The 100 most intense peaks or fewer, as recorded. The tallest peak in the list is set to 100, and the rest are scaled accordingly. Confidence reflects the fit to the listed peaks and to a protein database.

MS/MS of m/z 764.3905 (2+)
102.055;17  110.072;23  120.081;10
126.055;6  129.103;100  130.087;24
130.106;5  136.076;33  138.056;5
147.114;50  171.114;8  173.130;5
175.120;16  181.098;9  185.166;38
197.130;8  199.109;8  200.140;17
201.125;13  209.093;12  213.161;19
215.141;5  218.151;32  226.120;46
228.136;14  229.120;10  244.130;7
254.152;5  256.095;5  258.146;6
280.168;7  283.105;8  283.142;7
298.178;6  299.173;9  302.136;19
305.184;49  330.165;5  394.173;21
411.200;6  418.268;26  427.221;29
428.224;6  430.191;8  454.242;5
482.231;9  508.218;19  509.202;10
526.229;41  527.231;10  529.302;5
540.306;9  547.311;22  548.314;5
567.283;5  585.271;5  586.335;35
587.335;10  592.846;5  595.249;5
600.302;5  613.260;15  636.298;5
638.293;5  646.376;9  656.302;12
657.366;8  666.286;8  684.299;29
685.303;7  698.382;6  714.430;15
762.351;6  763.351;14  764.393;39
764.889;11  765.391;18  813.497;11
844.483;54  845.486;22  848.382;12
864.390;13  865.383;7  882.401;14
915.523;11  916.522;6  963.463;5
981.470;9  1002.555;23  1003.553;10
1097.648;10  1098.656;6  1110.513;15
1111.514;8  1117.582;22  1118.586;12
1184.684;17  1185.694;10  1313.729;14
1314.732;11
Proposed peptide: (pyro)-QGNKDSAPTVELSAK - almost certain
Modifications: cyclisation to pyroglutamate on the N-terminus
Monoisotopic mass: 1526.7577 Da
Intensity explained: 65%
Backbone bonds with an ion: 11 of 14
Observed mass: 1526.766 Da
Residues whose order the peaks leave open: Q1-N3, P8-T9
Matched peaks:
102.055	immonium E
129.103	y1-H2O
130.087	y1-NH3
130.106	y1-H2O 13C
147.114	y1
171.114	int. PT-CO
181.098	int. PT-H2O
199.109	int. PT
200.140	y2-H2O
201.125	y2-NH3
218.151	y2
229.120	int. VE
244.130	int. KD
280.168	int. PTV-H2O
283.105	b3
298.178	int. PTV
305.184	y3
330.165	int. TVE
394.173	b4-NH3
411.200	b4
418.268	y4
427.221	int. PTVE
428.224	int. PTVE 13C
482.231	b10-H2O++
508.218	b5-H2O
509.202	b5-NH3
526.229	b5
527.231	b5 13C
529.302	y5-H2O
540.306	int. PTVEL
547.311	y5
548.314	y5 13C
585.271	a6
595.249	b6-H2O
613.260	b6
646.376	y6
656.302	a7
666.286	b7-H2O
684.299	b7
685.303	b7 13C
764.393	parent++
764.889	parent++ 13C
765.391	parent++ 13C2
844.483	y8
845.486	y8 13C
864.390	b9-H2O
882.401	b9
915.523	y9
916.522	y9 13C
963.463	b10-H2O
981.470	b10
1002.555	y10
1003.553	y10 13C
1110.513	b11
1111.514	b11 13C
1117.582	y11
1118.586	y11 13C

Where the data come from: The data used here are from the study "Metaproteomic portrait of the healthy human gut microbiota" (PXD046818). Experimental condition: organism: human gut metagenome; material: feces; clinical group: healthy. The protease used was trypsin. The instrument in this experiment was orbitrap; ions were fragmented by HCD.